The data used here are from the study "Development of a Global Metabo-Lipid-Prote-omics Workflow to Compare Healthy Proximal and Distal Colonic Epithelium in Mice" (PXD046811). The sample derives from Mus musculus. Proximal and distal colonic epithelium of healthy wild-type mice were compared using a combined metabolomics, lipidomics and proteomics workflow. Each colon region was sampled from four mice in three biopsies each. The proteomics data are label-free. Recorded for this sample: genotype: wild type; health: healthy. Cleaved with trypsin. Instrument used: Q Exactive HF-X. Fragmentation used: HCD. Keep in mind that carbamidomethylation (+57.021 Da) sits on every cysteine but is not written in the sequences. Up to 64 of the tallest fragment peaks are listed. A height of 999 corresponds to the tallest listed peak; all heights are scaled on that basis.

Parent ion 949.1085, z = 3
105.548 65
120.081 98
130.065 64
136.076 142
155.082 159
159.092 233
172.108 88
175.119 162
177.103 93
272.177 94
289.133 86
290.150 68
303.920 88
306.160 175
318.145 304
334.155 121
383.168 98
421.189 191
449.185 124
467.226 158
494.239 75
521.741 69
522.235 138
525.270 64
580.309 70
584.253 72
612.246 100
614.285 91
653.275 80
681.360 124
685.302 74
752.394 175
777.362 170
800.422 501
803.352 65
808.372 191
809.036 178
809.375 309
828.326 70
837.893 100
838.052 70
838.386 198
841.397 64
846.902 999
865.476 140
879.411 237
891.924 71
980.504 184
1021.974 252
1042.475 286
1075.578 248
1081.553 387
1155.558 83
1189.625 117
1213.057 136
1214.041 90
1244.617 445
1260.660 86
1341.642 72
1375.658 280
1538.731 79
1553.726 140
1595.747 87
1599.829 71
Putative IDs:
1. WFSPGNNPYTGAPDWLYAGHYFER (prob. 90%)
Modified residues: none
Theoretical neutral mass: 2844.2721 Da
Intensity explained: 38%
Cleavages seen: 13 of 23
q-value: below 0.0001
Precursor neutral mass: 2844.304 Da
Assigned peaks: 175.12 y1, 614.29 y4, 808.37 y6, 879.41 y7, 1042.48 y8, 521.74 y8++, 1155.56 y9, 1341.64 y10, 1553.73 y12, 777.36 y12++, 841.40 y14++, 891.92 y15++, 1021.97 y17++, 1213.06 y21++, 809.04 y21+++, 838.05 y22+++, 334.16 b2, 421.19 b3, 803.35 b7, 306.16 a2, 383.17 internal-PGNN, 120.08 imm. F, 136.08 imm. Y, 159.09 imm. W, 809.38 y21+++ isotope, 838.39 y22+++ isotope